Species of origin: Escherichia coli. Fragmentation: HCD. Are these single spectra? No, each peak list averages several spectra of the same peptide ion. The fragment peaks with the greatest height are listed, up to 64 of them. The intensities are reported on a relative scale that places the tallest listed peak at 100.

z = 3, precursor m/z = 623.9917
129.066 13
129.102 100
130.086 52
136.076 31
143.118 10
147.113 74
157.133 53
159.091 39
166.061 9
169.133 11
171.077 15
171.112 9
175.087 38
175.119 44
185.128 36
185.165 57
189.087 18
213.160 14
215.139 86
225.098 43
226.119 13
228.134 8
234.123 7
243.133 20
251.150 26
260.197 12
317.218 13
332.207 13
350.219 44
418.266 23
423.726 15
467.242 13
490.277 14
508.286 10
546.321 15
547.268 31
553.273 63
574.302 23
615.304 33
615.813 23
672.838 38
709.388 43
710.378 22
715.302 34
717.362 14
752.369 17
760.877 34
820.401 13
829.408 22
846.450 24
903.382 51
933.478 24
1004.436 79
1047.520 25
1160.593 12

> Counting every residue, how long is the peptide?
Its length is 16 residues.

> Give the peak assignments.
147.113 [y1 +K], 260.197 [y2 +L], 317.218 [y3 +G], 418.266 [y4 +T], 546.321 [y5 +Q], 709.388 [y6 +Y], 846.450 [y7 +H], 423.726 [y7²⁺], 933.478 [y8 +S], 467.242 [y8²⁺], 1047.520 [y9 +N], 760.877 [y13²⁺], 829.408 [y14²⁺ +H], 553.273 [y14³⁺], 213.160 [b2 +VL], 350.219 [b3 +H], 129.102 [y1-H2O], 130.086 [y1-NH3], 752.369 [y13-NH3²⁺], 820.401 [y14-H2O²⁺], 332.207 [b3-H2O], 185.165 [a2], 143.118 [int. GL-CO], 171.112 [int. GL], 225.098 [int. SH], 228.134 [int. LN], 251.150 [int. LH], 136.076 [immonium Y], 159.091 [immonium W]

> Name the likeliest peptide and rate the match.
VLHS(+15.99)AWLNSHYQTGLK - confident, 99%